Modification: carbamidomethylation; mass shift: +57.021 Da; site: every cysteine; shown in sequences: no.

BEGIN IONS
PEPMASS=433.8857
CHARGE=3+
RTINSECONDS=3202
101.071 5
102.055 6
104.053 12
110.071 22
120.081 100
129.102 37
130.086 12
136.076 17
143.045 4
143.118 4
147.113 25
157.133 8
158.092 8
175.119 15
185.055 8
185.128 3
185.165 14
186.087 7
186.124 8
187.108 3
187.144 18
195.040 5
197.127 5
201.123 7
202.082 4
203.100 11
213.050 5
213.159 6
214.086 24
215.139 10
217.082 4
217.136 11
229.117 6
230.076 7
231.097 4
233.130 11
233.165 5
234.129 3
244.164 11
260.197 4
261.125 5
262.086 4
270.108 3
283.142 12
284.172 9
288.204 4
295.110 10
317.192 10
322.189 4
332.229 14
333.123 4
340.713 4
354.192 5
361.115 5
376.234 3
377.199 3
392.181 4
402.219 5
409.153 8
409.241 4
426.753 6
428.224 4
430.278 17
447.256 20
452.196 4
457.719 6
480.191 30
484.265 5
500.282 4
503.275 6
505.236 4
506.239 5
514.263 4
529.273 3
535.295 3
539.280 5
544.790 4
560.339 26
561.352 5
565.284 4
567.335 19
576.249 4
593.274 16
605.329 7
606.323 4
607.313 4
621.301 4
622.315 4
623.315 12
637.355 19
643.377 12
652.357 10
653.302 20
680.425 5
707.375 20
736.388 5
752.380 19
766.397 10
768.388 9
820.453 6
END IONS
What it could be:
* FM(ox)NAIM(ox)LDGKK (0.99)
Mass error: -0.8 ppm | Bond coverage: 8 of 10 | Order taken from the database: F1-M2, G9-K10
Explained peaks: immonium F = 120.081, y1-H2O = 129.102, b4 = 480.191, y5 = 560.339, y1 = 147.113, y6 = 707.375, y4 = 447.256, b5 = 593.274, y3 = 332.229, immonium M = 104.053, y6-CH4SO = 643.377, y1-NH3 = 130.086, b2 = 295.110, b3 = 409.153, y7 = 820.453, y9^2 = 503.275, y6^2 = 354.192, y7-NH3^2 = 402.219, b5-NH3 = 576.249, y6-CH4SO^2 = 322.189, a4 = 452.196, int. M(ox)NA = 333.123, a5 = 565.284, b5-CH4SO = 529.273

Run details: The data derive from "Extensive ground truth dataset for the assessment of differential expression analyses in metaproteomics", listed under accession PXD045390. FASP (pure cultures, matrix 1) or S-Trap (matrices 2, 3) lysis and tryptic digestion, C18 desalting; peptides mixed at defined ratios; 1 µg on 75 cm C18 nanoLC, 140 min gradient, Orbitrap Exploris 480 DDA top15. Protease for the digest: trypsin. The spectra come from Orbitrap Exploris 480, and fragmentation was by HCD.